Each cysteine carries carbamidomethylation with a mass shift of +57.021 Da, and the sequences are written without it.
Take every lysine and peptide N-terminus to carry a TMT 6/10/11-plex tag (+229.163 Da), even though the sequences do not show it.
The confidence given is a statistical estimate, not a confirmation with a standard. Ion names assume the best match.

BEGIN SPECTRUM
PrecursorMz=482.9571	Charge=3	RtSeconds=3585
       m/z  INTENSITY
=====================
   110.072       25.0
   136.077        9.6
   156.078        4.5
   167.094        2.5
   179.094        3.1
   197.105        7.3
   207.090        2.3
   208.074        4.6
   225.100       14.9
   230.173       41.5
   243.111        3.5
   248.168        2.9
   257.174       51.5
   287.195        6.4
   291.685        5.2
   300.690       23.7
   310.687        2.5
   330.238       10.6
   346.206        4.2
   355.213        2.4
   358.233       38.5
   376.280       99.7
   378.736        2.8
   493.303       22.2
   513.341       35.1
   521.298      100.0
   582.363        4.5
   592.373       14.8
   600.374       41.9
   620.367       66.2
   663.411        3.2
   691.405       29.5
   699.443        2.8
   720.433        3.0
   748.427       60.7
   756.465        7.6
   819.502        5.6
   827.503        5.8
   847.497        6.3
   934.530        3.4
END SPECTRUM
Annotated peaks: y1 +K (376.280), y2 +H (513.341), y2++ (257.174), y3 +S (600.374), y3++ (300.690), y4 +V (699.443), y5 +G (756.465), y5++ (378.736), y6 +A (827.503), b1 +G (287.195), b2 +A (358.233), b3 +Y (521.298), b4 +V (620.367), b5 +A (691.405), b6 +G (748.427), b7 +V (847.497), b8 +S (934.530), y3-H2O (582.363), y3-H2O++ (291.685), a2 (330.238), a3 (493.303), a4 (592.373), a5 (663.411), a6 (720.433), a7 (819.502), int(SH-CO) (197.105), int(SH-H2O) (207.090), int(SH) (225.100), H immonium (110.072), Y immonium (136.077), tag ion (230.173)
Call: GAYVAGVSHK
Chance of being right: 99%
Bond coverage: 9 of 9
From protein: Transcriptional regulator, GntR family (Dhaf_0088, B8FY52)
Order not fixed by the main ion series: none

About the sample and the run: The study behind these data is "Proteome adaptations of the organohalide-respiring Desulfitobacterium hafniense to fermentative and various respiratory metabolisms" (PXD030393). organism=Desulfitobacterium hafniense DCB-2. Experimental condition: strain: DCB-2; material: cells; extract: OFF-Gel peptide fraction; fraction: 12. Enzyme used for proteolysis: trypsin. The fragmentation method was HCD, and the measurements were made on Orbitrap Fusion Lumos.